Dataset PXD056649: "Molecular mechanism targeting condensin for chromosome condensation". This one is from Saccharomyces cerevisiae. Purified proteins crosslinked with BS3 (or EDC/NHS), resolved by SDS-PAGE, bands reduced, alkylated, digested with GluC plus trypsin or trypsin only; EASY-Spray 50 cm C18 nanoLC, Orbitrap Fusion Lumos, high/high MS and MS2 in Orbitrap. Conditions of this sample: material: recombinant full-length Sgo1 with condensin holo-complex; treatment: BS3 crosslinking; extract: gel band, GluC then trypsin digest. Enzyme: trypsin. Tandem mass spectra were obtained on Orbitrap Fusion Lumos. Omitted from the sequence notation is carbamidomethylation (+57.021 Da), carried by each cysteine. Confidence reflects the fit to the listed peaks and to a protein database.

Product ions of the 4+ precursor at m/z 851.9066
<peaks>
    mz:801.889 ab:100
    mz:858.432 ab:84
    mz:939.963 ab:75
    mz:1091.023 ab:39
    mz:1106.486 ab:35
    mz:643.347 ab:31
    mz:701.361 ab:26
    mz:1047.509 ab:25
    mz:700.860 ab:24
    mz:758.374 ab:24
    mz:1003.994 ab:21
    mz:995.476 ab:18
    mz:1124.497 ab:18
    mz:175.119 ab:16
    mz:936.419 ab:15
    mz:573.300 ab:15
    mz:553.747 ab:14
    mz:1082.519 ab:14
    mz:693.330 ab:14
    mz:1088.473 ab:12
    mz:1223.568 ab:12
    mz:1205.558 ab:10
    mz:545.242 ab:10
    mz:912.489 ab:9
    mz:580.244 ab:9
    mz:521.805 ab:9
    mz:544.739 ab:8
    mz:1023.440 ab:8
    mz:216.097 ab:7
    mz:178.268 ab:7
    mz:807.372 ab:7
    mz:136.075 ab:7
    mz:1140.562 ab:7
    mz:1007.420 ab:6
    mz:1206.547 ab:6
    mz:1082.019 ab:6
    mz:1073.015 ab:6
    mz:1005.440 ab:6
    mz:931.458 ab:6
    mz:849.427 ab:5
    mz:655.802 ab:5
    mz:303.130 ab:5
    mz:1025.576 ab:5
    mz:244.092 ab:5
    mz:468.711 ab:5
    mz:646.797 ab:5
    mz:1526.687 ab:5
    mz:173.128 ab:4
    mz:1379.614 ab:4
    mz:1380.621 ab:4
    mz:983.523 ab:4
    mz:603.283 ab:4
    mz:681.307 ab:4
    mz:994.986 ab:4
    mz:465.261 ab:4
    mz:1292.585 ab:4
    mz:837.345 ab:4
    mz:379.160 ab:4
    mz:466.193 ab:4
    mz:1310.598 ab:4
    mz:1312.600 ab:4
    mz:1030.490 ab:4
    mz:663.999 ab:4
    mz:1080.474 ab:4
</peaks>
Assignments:
801.889: y14 2+
858.432: y15 2+
939.963: y16 2+
1091.023: y19 2+
1106.486: b10-H2O
643.347: y11 2+
701.361: y12 2+ isotope
1047.509: y18 2+
700.860: y12 2+
758.374: y13 2+
1003.994: y17 2+
995.476: y17-NH3 2+
1124.497: b10
175.119: y1
936.419: b8
573.300: y5
553.747: b10-H2O 2+
1082.519: y19-NH3 2+
693.330: b6
1223.568: b11
1205.558: b11-H2O
912.489: y8-NH3
580.244: b5
521.805: y9 2+
1023.440: b9
216.097: int(SQ)
807.372: b7
136.075: imm(Y)
1140.562: y20 2+
1206.547: b11-NH3
1082.019: y19-H2O 2+
1005.440: b9-H2O
931.458: y16-NH3 2+
849.427: y15-H2O 2+
655.802: b12 2+
303.130: int(SSQ)
1025.576: y9-NH3
244.092: int(NE)
468.711: b8 2+
646.797: b12-H2O 2+
1379.614: b13-H2O
1380.621: b13-H2O isotope
603.283: b11-H2O 2+
994.986: y17-H2O 2+
465.261: y8 2+
1292.585: b12-H2O
379.160: int(SQY)
466.193: int(SSQY)
1310.598: b12
Best candidate: VNNDHINESTVSSQYLSDDNELSLRPATER isolated at M+1
Reliability: 90%
Modifications: none
Formula: C140H223N43O56
Theoretical neutral mass: 3402.5924 Da
Observed mass: 3403.597 Da (M+1 peak)